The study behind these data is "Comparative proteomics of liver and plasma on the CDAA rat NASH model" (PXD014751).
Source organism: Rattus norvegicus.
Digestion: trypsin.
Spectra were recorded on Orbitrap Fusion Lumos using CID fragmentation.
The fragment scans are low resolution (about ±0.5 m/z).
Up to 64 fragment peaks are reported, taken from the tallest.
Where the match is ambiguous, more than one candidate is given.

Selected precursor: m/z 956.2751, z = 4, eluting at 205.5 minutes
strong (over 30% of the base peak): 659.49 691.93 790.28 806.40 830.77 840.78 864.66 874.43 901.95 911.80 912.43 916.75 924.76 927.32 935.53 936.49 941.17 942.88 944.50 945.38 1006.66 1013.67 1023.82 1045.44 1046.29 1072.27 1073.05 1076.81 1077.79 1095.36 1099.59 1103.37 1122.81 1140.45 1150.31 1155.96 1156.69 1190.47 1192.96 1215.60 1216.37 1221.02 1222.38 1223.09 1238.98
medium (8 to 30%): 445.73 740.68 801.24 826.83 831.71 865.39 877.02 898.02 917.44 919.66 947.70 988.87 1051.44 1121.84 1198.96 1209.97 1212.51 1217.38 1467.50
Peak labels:
mz,ion
445.73,y6^2+
801.24,y14^2+
865.39,y16^2+ +GA
1023.82,y19^2+ +GME
1072.27,y20^2+ +P
1122.81,y21^2+ +T
1221.02,y23^2+ +PV
916.75,y26^3+ +PPL
1155.96,y32^3+
806.40,b5
691.93,b10^2+
740.68,b11^2+ +P
840.78,b13^2+ +VT
917.44,b15^2+ +PG
1140.45,b20^2+
Best candidate: [TMT6plex]-QGLYDRLPPLPVTPGMEGAGVVVAVGEGVSDRK[TMT6plex]
Estimated confidence: 0.90
Mods: a TMT 6/10/11-plex tag on the N-terminus and a TMT 6/10/11-plex tag on K33 | Chemical formula: C164[13C]8H283N43[15N]2O50S | Precursor mass error: -5.3 ppm | Matched intensity: 25% | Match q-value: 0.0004 | Protein match: Synaptic vesicle membrane protein VAT-1 homolog (Vat1, Q3MIE4) | Residues: 108-140 | Order not shown by the fragments: G2-D5, R6-L7, P8-L10, M16-E17, G18-A19, V21-E27, G28-K33